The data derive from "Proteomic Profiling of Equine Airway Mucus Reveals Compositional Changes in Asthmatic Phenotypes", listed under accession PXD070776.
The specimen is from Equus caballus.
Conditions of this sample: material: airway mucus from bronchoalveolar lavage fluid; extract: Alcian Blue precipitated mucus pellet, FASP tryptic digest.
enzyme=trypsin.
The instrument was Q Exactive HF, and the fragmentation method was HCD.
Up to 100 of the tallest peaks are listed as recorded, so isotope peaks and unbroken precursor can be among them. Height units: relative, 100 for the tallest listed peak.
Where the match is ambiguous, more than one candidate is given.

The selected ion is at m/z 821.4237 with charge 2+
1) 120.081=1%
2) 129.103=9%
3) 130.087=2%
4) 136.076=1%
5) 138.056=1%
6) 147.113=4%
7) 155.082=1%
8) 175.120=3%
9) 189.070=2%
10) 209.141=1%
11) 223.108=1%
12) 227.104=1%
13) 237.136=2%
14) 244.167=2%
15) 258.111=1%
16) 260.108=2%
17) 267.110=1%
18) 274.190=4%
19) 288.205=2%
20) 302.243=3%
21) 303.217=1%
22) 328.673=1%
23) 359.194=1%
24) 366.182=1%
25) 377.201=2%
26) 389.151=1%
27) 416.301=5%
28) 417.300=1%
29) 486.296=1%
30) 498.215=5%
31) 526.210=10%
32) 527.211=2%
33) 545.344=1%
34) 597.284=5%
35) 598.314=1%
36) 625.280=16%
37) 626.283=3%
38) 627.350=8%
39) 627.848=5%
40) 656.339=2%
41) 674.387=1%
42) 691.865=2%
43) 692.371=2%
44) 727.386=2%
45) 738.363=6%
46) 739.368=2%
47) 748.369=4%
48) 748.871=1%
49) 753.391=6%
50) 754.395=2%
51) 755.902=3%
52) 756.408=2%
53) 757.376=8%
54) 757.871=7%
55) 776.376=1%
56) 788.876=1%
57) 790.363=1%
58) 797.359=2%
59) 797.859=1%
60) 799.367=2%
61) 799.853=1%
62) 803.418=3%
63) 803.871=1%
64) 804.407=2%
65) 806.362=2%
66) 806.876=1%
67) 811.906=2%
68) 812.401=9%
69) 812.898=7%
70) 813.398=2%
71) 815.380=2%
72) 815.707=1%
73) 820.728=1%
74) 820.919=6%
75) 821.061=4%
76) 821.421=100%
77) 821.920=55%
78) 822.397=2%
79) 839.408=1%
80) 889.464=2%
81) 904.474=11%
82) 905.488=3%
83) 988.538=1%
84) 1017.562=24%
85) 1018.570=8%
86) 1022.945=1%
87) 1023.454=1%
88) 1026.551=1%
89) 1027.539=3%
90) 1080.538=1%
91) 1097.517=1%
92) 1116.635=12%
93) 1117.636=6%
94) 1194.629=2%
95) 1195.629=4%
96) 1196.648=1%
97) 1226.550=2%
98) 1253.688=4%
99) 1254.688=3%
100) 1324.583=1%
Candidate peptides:
* MGAEHVITEEELRK (prob. 99%)
Cleavages seen: 13 of 13
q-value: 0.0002
Precursor neutral mass: 1640.833 Da
Interpreted peaks: 129.103 [y1-H2O], 130.087 [y1-NH3], 147.113 [y1], 189.070 [b2], 209.141 [int HV-CO], 237.136 [int HV], 258.111 [int GAE], 260.108 [b3], 267.110 [int EH], 303.217 [y2], 389.151 [b4], 416.301 [y3], 498.215 [a5], 526.210 [b5], 527.211 [b5 M+1], 545.344 [y4], 597.284 [a6], 625.280 [b6], 626.283 [b6 M+1], 627.350 [y10²⁺], 627.848 [y10²⁺ M+1], 674.387 [y5], 691.865 [y11²⁺], 692.371 [y11²⁺ M+1], 727.386 [y12²⁺], 738.363 [b7], 739.368 [b7 M+1], 748.369 [b13²⁺], 748.871 [b13²⁺ M+1], 755.902 [y13²⁺], 756.408 [y13²⁺ M+1], 803.418 [y6], 821.421 [precursor²⁺], 821.920 [precursor²⁺ M+1], 839.408 [b8], 904.474 [y7], 1017.562 [y8], 1018.570 [y8 M+1], 1116.635 [y9], 1117.636 [y9 M+1], 1226.550 [b11], 1253.688 [y10], 1254.688 [y10 M+1]